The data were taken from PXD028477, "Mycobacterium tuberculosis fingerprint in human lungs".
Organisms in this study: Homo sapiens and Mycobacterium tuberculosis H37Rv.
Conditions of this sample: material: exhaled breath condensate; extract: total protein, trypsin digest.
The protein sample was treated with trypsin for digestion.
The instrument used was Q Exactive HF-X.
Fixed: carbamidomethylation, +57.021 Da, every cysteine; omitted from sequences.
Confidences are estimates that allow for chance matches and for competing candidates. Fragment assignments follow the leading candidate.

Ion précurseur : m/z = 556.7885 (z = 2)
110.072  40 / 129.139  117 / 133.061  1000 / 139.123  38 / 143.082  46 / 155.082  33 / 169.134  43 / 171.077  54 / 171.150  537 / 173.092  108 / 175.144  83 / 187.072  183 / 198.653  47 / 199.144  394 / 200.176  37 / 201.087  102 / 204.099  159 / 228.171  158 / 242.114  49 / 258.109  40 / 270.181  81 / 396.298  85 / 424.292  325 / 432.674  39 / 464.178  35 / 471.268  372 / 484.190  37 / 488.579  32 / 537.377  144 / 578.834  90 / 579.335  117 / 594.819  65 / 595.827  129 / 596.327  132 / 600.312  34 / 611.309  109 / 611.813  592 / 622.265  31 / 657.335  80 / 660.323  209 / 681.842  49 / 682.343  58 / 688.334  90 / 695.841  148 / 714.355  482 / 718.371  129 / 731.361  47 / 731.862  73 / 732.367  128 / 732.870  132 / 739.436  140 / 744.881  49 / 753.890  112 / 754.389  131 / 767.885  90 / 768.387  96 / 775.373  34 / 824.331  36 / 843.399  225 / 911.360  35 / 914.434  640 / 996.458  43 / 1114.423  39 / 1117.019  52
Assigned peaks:
ion	m/z
y5	471.268
y6 +E	600.312
y7 +G	657.335
y8 +G	714.355
y9 +E	843.399
y10 +A	914.434
b2 +VV	199.144
b3 +A	270.181
a2	171.150
int AEG	258.109
Shortlist:
1. VVAEGGEPAAGR (99%)
Formula: C46H77N15O17 | Mass error: +0.2 ppm | Share of listed intensity explained: 32% | Bond coverage: 6 of 11 | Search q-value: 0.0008 | From protein: DNA-directed RNA polymerase subunit beta' (rpoC, P9WGY7) | Location: 1193-1204 | Stretches of unproven order: P8-R12